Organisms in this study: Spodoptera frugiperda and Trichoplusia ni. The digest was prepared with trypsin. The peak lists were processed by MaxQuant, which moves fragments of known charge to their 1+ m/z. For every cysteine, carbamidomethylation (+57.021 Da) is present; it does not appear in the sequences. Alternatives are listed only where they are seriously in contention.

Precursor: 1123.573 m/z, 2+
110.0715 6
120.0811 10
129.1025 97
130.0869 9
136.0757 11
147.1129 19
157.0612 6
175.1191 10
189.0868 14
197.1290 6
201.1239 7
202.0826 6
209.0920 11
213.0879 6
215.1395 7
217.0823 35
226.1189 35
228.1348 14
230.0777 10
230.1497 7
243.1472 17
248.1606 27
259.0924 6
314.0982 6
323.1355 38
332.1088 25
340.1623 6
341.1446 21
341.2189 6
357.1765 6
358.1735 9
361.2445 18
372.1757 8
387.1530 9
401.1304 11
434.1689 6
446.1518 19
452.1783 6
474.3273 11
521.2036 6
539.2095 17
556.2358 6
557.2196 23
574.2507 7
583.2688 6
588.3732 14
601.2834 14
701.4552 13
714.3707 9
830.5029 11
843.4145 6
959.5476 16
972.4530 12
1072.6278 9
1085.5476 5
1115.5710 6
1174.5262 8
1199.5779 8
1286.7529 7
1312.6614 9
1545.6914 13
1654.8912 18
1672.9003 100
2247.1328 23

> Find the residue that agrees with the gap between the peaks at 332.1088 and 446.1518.
Delta = 114.0430; match: asparagine (N) (residue mass 114.0429).

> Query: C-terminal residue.
Lysine (K)

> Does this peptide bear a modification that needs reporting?
Negative.

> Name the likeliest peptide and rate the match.
#1 SEDNKPSSDTLIEELNLLTK: 0.99

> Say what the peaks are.
y1 = 147.1129 | y2 = 248.1606 | y3 = 361.2445 | y4 = 474.3273 | y5 = 588.3732 | y6 = 701.4552 | y7 = 830.5029 | y8 = 959.5476 | y9 = 1072.6278 | y11 = 1286.7529 | y15 = 1672.9003 | b2 = 217.0823 | b3 = 332.1088 | b4 = 446.1518 | b5 = 574.2507 | b11 = 1174.5262 | b14 = 1545.6914 | y1-H2O = 129.1025 | y1-NH3 = 130.0869 | y2-H2O = 230.1497 | y15-H2O = 1654.8912 | b3-H2O = 314.0982 | b5-H2O = 556.2358 | b5-NH3 = 557.2196 | a2 = 189.0868 | internal TL-H2O = 197.1290 | internal DN-CO = 202.0826 | internal TL = 215.1395 | internal LN = 228.1348 | internal DN = 230.0777 | internal NK = 243.1472 | internal EE = 259.0924 | internal LNL = 341.2189 | internal ELN = 357.1765 | internal DNK = 358.1735 | internal IEE = 372.1757 | internal PSSD = 387.1530 | internal PSSDTL = 601.2834

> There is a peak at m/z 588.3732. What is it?
The ion at m/z 588.3732 is y5, corresponding to the last 5 residues (NLLTK), charge 1+.

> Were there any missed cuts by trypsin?
No site was missed.

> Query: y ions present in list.
y1, y2, y3, y4, y5, y6, y7, y8, y9, y11 and y15.